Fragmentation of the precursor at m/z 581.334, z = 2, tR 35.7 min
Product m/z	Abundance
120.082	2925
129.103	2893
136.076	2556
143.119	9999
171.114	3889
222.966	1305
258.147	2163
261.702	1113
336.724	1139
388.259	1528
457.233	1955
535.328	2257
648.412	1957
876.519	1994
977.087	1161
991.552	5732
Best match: AVDDLLFLQK
Confidence in the match: firm, 99%
Mods: none
Elemental formula: C54H88N12O16
Cleavages seen: 5 of 9
Labelled peaks:
388.26,y3+ +LQK
535.33,y4+ +F
648.41,y5+ +L
876.52,y7+ +DL
991.55,y8+ +D
171.11,b2+ +AV
129.10,y1-H2O+
143.12,a2+
258.15,a3+
457.23,int(DDLL)
120.08,F immonium

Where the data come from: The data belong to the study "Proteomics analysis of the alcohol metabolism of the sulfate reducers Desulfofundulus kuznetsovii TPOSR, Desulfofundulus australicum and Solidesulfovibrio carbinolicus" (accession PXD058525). Mid-exponential cells pelleted, sonicated, reduced (DTT), urea-denatured, acrylamide-alkylated, protein aggregation capture on magnetic beads, on-bead trypsin digestion, C8 cleanup; label-free nLC-MS/MS on Orbitrap Exploris 480. Sample details: material: cells; genotype: wild type; treatment: electron donor: methanol; dose: 20 mM; medium: sulfate basal medium with cobalt and vitamin B12; time: mid-exponential phase. Cleavage enzyme: trypsin. Instrument: Orbitrap Exploris 480, HCD.